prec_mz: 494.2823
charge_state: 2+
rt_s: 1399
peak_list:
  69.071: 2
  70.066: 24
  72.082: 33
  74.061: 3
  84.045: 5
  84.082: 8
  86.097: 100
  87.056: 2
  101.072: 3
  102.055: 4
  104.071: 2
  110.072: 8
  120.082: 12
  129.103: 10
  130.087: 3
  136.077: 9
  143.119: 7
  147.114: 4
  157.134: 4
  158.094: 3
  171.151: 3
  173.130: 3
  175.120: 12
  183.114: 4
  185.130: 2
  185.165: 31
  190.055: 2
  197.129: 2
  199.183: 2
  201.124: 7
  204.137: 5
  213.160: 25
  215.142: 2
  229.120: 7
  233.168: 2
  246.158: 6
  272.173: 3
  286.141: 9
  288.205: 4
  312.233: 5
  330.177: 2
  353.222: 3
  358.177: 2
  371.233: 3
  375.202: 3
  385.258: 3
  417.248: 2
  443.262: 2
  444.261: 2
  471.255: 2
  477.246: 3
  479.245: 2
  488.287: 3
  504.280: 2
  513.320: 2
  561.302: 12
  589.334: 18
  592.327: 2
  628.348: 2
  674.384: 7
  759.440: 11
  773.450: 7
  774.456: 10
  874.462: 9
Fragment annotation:
74.061 imm(T)
86.097 imm(L/I)
158.094 y1-NH3
175.120 y1
201.124 a2
229.120 b2
246.158 y2
286.141 b3
358.177 y3-NH3
375.202 y3
471.255 y4-NH3
488.287 y4
589.334 y5
759.440 y7
874.462 y8
Likeliest peptide: IDGITIQ[Deamidated]AR [secure, 99%]
Mods: deamidation on Q7
Calculated monoisotopic mass: 986.5397 Da
Precursor error: +10.5 ppm
Intensity explained: 39%
Cleavages seen: 8 of 8
From protein: Spectrin alpha chain, non-erythrocytic 1 (SPTAN1, Q13813)
Residues: 734-742
Organism: Homo sapiens
Measured neutral mass: 986.550 Da

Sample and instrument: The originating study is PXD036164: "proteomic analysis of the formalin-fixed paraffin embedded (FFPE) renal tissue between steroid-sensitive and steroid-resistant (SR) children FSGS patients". The sample originates from Homo sapiens. Conditions of this sample: material: kidney biopsy, formalin-fixed paraffin-embedded; clinical group: focal segmental glomerulosclerosis (children). Proteolysis: trypsin. Measured on Q Exactive HF (HCD).